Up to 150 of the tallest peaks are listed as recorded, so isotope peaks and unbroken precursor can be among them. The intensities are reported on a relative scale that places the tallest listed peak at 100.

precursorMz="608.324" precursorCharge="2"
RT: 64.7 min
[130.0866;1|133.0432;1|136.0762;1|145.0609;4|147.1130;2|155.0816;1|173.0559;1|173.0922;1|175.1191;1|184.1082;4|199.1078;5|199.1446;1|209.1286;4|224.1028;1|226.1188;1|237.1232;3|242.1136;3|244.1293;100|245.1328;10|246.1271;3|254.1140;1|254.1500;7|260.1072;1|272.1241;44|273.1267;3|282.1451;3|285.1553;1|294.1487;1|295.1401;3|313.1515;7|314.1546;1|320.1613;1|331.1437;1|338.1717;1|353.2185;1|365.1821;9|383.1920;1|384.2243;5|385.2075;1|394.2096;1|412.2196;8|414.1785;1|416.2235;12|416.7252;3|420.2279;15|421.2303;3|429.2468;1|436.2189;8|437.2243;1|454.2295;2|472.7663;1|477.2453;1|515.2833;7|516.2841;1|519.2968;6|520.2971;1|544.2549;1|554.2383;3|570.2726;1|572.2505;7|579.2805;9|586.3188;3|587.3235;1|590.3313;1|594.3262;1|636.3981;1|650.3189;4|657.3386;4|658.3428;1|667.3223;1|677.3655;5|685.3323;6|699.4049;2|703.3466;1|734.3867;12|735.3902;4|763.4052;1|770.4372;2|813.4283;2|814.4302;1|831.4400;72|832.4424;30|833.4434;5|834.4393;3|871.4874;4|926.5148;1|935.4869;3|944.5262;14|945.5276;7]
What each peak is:
- 147.1130: y1 +K
- 420.2279: y3 +C(+57.02)L
- 519.2968: y4 +V
- 590.3313: y5 +A
- 677.3655: y6 +S
- 734.3867: y7 +G
- 831.4400: y8 +P
- 416.2235: y8++
- 944.5262: y9 +L
- 472.7663: y9++
- 173.0559: b1 +(+57.02)-D
- 272.1241: b2 +V
- 385.2075: b3 +L
- 130.0866: y1-NH3
- 813.4283: y8-H2O
- 926.5148: y9-H2O
- 254.1140: b2-H2O
- 145.0609: a1
- 244.1293: a2
- 155.0816: PG internal
- 224.1028: PGS-H2O internal
- 242.1136: PGS internal
- 260.1072: VC(+57.02) internal
- 313.1515: PGSA internal
- 331.1437: AVC(+57.02) internal
- 412.2196: PGSAV internal
- 572.2505: PGSAVC(+57.02) internal
- 133.0432: imm C(cam)
- 245.1328: a2 iso1
- 273.1267: b2 iso1
- 314.1546: PGSA internal iso1
- 416.7252: y8++ iso1
- 421.2303: y3 iso1
- 520.2971: y4 iso1
- 735.3902: y7 iso1
- 814.4302: y8-H2O iso1
- 832.4424: y8 iso1
- 833.4434: y8 iso2
- 834.4393: y8 iso3
- 945.5276: y9 iso1
Top candidate: (+57.02)-DVLPGSAVC(+57.02)LK
Est. probability: 80%
Alternative assignments: D(+57.02)VLPGSAVC(+57.02)LK (confidence 10%)
These differ only in where the modification sits.
Taxon: Mus musculus

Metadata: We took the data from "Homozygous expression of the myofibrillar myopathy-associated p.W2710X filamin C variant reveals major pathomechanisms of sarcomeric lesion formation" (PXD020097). Biological source: Mus musculus. Experimental condition: material: soleus muscle fiber sarcoplasm, laser-microdissected; extract: tryptic digest. Digestion enzyme: trypsin. The mass spectrometer used for acquisition was Q Exactive.